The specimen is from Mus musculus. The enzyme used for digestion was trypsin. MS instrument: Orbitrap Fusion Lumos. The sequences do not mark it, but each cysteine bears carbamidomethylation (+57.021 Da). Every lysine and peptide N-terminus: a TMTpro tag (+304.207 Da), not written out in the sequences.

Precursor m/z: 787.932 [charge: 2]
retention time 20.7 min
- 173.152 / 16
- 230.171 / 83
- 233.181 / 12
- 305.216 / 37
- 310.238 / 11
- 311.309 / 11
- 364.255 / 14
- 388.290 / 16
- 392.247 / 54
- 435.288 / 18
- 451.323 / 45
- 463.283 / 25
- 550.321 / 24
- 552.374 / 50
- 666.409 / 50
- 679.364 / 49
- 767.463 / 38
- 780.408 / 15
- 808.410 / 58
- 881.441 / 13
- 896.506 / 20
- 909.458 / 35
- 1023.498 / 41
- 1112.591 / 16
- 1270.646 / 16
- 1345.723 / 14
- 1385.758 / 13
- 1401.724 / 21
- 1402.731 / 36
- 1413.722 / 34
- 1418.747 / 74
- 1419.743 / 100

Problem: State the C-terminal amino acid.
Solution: Residue: lysine (K).

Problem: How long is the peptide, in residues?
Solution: Number of residues: 9.

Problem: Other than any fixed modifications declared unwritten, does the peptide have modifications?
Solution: None.

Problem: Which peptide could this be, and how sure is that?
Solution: SASEETNTK
Posterior probability: 99%

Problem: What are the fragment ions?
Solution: whole tag (305.216); a1 (364.255); b1 (392.247); a2 (435.288); y1 (451.323); b2 (463.283); b3 (550.321); y2 (552.374); y3 (666.409); b4 (679.364); y4 (767.463); a5 (780.408); b5 (808.410); y5 (896.506); b6 (909.458); b7 (1023.498); y7 (1112.591)